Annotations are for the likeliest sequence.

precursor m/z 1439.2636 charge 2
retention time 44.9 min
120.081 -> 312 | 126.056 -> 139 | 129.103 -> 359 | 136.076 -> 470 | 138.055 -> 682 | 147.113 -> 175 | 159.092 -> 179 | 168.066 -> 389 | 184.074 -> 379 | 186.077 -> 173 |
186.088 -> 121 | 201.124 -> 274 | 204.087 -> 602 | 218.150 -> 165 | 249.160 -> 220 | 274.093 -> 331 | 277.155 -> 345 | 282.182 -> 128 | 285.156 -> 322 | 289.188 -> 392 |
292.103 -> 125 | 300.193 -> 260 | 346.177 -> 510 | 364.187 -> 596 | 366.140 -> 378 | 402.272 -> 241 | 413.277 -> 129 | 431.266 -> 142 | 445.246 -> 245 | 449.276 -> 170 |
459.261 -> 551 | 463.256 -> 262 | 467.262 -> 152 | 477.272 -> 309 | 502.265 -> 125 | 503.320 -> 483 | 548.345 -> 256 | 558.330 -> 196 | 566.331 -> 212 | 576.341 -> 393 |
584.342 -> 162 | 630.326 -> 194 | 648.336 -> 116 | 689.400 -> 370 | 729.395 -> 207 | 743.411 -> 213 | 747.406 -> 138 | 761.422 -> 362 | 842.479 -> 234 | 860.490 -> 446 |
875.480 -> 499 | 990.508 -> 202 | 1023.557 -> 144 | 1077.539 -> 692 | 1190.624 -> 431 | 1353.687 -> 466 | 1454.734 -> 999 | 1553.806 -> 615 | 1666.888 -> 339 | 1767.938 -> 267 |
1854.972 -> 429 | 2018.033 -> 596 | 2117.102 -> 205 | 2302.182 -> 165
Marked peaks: 147.113 -> y1; 218.150 -> y2; 289.188 -> y3; 402.272 -> y4; 503.320 -> y5; 689.400 -> y6; 875.480 -> y7; 990.508 -> y8; 1077.539 -> y9; 1190.624 -> y10; 1353.687 -> y11; 1454.734 -> y12; 1553.806 -> y13; 1666.888 -> y14; 1767.938 -> y15; 1854.972 -> y16; 2018.033 -> y17; 2117.102 -> y18; 2302.182 -> y20; 277.155 -> b2; 364.187 -> b3; 477.272 -> b4; 576.341 -> b5; 761.422 -> b7; 860.490 -> b8; 1023.557 -> b9; 129.103 -> y1-H2O; 201.124 -> y2-NH3; 346.177 -> b3-H2O; 459.261 -> b4-H2O; 558.330 -> b5-H2O; 743.411 -> b7-H2O; 842.479 -> b8-H2O; 249.160 -> a2; 449.276 -> a4; 548.345 -> a5; 186.088 -> internal GQ; 282.182 -> internal SLV-H2O; 285.156 -> internal VGQ; 300.193 -> internal SLV; 413.277 -> internal LSLV; 136.076 -> Imm-Y; 159.092 -> Imm-W
Candidate: YLSLVGQVYSTLVTYISDWWTLAAK
Est. probability: 99%
Calculated mass: 2876.5000 Da
Protein's organism: Homo sapiens
Residues the ladder does not order: Y1-L2, G6-Q7

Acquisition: Material from Homo sapiens was analysed. Sample conditions: material: blood plasma; clinical group: obesity; extract: undepleted plasma digest. The peptides come from proteins digested with trypsin. Fragmentation by HCD.